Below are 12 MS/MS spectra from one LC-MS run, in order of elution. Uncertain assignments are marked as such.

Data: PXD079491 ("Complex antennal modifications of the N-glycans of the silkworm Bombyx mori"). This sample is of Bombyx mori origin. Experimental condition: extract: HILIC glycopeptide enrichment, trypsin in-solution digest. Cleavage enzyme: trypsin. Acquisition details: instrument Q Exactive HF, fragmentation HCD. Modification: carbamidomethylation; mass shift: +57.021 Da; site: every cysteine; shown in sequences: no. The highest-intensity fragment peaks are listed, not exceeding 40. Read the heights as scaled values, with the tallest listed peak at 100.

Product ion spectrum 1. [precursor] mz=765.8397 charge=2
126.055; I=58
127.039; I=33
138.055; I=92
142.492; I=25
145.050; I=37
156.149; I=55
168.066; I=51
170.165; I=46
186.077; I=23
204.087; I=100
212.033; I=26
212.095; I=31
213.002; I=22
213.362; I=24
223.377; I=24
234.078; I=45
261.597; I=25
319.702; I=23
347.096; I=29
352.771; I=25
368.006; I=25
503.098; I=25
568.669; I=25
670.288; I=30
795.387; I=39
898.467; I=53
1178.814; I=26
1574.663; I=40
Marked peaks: none made
Peptide call: unassigned

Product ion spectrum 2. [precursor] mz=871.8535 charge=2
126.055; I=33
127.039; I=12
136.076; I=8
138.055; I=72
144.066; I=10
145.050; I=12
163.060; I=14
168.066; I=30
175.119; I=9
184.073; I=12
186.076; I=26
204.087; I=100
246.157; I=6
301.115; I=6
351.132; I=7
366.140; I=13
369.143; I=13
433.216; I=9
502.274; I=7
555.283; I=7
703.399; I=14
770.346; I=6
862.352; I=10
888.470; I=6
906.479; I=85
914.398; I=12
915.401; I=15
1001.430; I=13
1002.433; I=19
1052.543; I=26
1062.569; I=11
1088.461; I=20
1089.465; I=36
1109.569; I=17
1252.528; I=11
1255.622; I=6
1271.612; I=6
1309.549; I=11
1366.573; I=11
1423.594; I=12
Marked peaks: none made
Peptide call: none found
A peptide near this m/z would explain some peaks: GSSSGGGYSSGSSSYGSGGR (2+, m/z 870.86): 175.119 y1, 433.216 y5, 770.346 y8, 914.398 y10, 1001.430 y11, 1088.461 y12

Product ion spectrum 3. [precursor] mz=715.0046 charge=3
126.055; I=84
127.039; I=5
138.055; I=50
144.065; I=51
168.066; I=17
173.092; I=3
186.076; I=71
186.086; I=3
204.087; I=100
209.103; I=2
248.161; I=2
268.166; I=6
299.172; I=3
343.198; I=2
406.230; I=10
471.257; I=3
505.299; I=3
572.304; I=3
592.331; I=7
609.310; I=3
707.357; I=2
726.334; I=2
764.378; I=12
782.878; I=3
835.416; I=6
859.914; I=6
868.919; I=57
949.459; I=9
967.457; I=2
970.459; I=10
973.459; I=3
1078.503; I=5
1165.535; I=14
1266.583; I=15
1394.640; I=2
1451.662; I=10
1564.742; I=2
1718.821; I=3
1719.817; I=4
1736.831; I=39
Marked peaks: 572.304 b5
Peptide call: TLDKNPDEFYYHMINSR - doubtful, 35% or KHQSQTPGVGCLQSACEQK - doubtful, 5%

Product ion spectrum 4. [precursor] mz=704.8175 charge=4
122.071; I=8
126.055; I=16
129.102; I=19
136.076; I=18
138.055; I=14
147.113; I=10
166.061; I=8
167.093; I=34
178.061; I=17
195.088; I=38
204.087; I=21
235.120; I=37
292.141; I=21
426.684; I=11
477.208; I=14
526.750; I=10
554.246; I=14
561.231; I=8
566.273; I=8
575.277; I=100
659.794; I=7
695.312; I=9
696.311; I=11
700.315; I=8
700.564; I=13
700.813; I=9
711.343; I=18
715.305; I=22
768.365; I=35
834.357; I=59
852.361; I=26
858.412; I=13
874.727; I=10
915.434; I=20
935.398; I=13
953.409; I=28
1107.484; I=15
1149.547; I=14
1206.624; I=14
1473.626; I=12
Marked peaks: none made
Peptide call: none found

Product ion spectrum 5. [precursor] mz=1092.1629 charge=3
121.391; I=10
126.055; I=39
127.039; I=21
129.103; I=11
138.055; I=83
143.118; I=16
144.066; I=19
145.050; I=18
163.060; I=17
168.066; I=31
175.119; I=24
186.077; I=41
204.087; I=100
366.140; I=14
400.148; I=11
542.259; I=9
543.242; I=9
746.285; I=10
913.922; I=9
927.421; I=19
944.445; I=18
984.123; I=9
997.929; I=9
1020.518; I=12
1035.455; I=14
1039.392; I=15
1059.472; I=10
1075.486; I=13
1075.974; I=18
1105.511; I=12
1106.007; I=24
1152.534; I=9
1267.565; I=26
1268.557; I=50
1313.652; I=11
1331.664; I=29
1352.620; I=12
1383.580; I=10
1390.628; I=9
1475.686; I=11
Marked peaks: none made
Peptide call: unidentified

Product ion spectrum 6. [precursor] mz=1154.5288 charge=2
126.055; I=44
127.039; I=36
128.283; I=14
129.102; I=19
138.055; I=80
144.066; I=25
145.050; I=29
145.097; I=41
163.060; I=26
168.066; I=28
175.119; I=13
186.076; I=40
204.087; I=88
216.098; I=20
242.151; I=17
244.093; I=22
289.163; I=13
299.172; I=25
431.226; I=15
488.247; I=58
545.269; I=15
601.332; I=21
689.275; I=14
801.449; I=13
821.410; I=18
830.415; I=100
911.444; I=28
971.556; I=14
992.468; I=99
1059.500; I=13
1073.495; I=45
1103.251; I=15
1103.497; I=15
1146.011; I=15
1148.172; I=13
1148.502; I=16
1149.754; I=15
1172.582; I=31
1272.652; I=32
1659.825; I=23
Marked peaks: 175.119 y1, 1146.011 precursor-17^2, 1272.652 b12
Peptide call: AVETTRSLEDLGGIDDDCADR - doubtful, 30%

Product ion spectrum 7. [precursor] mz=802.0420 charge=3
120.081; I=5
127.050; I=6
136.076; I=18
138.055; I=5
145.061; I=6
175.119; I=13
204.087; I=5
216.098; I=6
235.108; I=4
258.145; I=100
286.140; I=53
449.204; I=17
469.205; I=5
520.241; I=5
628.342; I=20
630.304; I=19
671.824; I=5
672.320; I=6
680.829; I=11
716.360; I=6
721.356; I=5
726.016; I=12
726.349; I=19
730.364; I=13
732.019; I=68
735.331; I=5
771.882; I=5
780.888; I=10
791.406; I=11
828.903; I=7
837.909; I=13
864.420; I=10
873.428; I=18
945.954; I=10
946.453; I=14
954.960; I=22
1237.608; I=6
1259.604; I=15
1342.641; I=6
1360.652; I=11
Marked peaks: none made
Peptide call: no confident match

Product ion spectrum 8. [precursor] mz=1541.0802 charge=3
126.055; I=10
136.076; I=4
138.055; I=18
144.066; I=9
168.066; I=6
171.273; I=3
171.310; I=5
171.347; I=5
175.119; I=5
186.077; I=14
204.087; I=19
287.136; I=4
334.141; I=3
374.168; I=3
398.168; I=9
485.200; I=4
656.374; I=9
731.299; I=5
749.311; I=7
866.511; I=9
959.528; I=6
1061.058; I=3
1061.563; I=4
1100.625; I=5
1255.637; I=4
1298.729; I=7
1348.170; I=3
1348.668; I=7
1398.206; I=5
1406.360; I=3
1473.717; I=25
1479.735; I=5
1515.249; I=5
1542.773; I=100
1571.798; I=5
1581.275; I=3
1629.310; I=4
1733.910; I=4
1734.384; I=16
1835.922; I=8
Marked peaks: 136.076 immonium Y, 1348.668 y12, 1479.735 y13, 1571.798 b27^2
Peptide call: SPRESCLLDLWTDVLQQGLKEEVYPANMADLTHSIYVSDK - tentative, 60% or ALDAASRELAPELEYFVVFSSVSCGRGNPGQSNYGLANSAMER with an M+1 precursor - doubtful, 10%

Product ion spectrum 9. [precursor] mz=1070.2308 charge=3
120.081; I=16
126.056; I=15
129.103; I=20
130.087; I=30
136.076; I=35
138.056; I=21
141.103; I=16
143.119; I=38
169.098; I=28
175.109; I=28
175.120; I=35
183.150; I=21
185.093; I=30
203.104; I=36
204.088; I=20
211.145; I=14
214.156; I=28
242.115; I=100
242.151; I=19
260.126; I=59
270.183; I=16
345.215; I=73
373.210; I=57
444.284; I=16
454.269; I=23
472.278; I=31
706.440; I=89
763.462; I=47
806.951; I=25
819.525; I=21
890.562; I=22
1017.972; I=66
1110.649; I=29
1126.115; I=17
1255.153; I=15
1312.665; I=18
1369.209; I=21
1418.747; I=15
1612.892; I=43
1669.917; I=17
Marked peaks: none made
Peptide call: unidentified

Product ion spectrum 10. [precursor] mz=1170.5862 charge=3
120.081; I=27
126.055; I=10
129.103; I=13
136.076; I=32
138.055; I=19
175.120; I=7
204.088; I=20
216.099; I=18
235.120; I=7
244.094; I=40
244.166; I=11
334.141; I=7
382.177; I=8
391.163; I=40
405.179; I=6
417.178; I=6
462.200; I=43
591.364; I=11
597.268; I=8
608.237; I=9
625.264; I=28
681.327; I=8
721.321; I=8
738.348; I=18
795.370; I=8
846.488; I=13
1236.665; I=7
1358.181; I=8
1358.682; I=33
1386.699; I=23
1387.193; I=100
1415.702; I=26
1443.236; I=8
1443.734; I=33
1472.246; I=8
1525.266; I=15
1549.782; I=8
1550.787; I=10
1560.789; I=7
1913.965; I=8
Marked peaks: 136.076 immonium Y, 175.120 y1, 681.327 b11^2, 738.348 b12^2, 1415.702 y25^2, 1472.246 y26^2, 1913.965 b16-18
Peptide call: DCKYIQNPTQLNMLIVGYGTGNIYLNMYGR - tentative, 45% or AFENFRFFWINVAGHSVPRDNPEGTNAFLR with an M+1 precursor - doubtful, 5%

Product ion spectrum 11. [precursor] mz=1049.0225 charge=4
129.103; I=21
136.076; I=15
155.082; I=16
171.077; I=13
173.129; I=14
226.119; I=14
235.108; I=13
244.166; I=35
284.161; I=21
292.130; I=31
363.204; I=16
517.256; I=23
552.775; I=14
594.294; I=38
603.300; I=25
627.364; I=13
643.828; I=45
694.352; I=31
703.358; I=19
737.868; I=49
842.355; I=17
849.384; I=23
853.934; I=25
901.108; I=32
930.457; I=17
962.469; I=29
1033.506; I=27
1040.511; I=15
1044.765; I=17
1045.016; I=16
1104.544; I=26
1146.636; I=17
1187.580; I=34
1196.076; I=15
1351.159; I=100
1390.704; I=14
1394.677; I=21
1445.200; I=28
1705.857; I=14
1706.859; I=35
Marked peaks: 129.103 y1-18, 136.076 immonium Y, 155.082 internal PG, 235.108 internal SF, 244.166 y2, 627.364 y5, 849.384 b8, 901.108 y25^3, 962.469 b9, 1033.506 b10, 1044.765 precursor-17^4, 1045.016 precursor-17^4 M+1, 1104.544 b11, 1146.636 y10, 1187.580 b12-18, 1196.076 y21^2, 1351.159 y25^2, 1390.704 y12, 1394.677 y26^2, 1445.200 y27^2
Peptide call: MPGITSFDLAATVTSPGGVSEDAEIQEVEDGLYSVHFVPK - fairly confident, 90%

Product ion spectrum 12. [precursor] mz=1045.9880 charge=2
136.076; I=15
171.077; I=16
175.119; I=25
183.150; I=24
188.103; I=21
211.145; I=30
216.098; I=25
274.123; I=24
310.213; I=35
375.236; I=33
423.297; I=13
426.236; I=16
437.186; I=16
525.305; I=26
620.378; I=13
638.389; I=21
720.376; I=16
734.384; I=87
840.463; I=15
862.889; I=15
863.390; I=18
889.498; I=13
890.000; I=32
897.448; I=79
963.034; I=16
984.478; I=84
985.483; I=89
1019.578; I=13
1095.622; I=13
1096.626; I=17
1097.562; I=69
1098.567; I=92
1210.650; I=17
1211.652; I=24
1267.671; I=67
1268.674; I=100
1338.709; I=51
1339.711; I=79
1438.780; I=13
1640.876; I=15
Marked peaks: none made
Peptide call: no confident match